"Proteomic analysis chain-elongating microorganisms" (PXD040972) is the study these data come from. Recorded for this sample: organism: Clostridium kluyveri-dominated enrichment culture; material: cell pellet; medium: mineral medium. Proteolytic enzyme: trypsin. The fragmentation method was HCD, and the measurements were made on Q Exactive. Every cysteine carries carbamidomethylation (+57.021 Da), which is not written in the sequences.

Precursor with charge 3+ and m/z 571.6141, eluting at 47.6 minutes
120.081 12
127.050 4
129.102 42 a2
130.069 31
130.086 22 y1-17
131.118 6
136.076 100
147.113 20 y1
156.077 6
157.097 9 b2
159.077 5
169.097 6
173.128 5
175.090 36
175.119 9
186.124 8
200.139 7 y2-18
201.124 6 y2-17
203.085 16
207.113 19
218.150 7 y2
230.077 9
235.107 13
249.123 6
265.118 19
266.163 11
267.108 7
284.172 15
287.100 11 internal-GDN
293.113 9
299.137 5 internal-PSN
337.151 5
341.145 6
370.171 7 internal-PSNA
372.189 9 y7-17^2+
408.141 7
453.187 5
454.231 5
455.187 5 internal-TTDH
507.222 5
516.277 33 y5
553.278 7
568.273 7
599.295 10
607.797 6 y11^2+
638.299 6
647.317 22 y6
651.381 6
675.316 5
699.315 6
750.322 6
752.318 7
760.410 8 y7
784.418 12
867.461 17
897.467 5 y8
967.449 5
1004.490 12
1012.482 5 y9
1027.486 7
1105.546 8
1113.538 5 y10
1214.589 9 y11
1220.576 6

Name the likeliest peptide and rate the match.
VGDNITTDHIMPSNAK
ID confidence: 99%

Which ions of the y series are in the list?
y1, y2, y5, y6, y7, y8, y9, y10 and y11.

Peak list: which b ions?
b2.